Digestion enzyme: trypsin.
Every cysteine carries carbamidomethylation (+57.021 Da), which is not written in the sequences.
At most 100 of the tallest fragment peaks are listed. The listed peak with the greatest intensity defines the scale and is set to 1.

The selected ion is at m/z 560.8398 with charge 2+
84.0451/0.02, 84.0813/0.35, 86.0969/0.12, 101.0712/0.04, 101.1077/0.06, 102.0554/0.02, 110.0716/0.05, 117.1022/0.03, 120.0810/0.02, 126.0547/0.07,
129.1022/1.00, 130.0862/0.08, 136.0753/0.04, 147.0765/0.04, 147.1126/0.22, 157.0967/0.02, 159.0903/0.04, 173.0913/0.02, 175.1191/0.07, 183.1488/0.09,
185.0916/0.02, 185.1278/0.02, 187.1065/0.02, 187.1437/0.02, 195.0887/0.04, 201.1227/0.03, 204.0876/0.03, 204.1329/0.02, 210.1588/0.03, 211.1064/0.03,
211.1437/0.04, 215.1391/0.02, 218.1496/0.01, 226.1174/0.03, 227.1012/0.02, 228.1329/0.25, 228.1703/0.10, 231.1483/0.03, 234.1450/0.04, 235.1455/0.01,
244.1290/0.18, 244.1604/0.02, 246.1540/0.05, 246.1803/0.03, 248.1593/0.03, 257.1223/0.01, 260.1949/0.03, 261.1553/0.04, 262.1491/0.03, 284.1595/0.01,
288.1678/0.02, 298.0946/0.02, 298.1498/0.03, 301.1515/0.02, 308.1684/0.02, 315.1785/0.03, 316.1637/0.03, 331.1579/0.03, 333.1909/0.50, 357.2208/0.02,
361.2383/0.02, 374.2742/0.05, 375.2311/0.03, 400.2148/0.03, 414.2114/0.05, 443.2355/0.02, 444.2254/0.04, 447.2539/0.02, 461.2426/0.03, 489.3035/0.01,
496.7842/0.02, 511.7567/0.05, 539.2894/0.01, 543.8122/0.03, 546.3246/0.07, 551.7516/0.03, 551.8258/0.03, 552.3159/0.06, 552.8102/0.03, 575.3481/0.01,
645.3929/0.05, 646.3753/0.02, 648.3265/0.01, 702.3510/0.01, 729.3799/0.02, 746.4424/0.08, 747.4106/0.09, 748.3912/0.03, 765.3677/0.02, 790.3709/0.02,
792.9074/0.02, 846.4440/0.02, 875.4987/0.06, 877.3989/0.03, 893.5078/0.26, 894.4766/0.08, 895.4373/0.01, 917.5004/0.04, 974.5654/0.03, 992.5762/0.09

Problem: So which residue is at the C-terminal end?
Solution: Lysine, K.

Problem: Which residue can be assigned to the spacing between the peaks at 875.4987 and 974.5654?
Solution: A residue mass of 99.0684, that of valine (V), matches the observed gap of 99.0667.

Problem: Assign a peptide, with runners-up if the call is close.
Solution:
1) KVFTVGDKVK - secure, 99%

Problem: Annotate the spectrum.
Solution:
* 84.0813 = imm. K-NH3
* 101.1077 = a1
* 120.0810 = imm. F
* 129.1022 = y1-H2O
* 130.0862 = y1-NH3
* 147.1126 = y1
* 210.1588 = b2-H2O
* 211.1437 = b2-NH3
* 228.1703 = b2
* 246.1803 = y2
* 301.1515 = internal GDK
* 374.2742 = y3
* 447.2539 = y8++
* 489.3035 = y4
* 546.3246 = y5
* 575.3481 = b5
* 645.3929 = y6
* 746.4424 = y7
* 747.4106 = b7
* 875.4987 = b8
* 893.5078 = y8
* 974.5654 = b9
* 992.5762 = y9

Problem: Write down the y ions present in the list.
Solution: y1, y2, y3, y4, y5, y6, y7, y8 and y9.

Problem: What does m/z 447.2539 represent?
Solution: The peak at m/z 447.2539 comes from y8++, that is, the last 8 residues (FTVGDKVK), charge 2+.